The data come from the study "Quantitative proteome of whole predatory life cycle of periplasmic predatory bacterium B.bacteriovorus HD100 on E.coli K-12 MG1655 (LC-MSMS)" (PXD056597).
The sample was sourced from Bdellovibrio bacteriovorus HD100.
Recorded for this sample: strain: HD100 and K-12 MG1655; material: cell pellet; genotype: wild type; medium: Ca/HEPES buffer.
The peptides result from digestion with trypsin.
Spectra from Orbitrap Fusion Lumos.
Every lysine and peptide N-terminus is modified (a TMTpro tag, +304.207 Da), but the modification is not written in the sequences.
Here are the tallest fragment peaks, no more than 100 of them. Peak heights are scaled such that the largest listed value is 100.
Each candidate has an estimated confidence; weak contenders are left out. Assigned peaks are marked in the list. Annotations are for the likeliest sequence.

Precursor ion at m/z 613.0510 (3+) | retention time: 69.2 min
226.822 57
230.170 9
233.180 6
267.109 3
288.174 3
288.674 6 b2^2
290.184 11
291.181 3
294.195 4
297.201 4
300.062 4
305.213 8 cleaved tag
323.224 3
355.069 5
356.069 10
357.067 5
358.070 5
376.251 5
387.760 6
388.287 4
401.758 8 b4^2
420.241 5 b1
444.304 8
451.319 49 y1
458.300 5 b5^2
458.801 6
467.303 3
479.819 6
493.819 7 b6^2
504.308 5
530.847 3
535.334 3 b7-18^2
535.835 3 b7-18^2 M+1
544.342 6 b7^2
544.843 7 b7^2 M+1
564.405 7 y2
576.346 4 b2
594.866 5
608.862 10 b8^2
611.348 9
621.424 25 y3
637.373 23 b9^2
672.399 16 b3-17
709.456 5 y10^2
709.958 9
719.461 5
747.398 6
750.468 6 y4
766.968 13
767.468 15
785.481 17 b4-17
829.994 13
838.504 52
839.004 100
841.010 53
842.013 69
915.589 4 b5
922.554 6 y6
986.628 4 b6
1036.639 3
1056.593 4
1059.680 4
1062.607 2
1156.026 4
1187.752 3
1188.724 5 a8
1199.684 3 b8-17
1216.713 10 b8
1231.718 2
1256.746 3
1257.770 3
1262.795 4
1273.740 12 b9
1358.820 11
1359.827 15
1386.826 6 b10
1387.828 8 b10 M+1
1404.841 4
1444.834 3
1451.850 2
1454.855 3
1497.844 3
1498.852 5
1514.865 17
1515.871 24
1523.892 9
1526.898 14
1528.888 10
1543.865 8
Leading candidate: DRLILATEGLK
Confidence: 99%
PTMs: only the fixed ones; Chemical formula: C70[13C]14H147N17[15N]4O23; Theoretical neutral mass: 1836.1330 Da; Matched intensity: 29%; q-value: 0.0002; Organism: Bdellovibrio bacteriovorus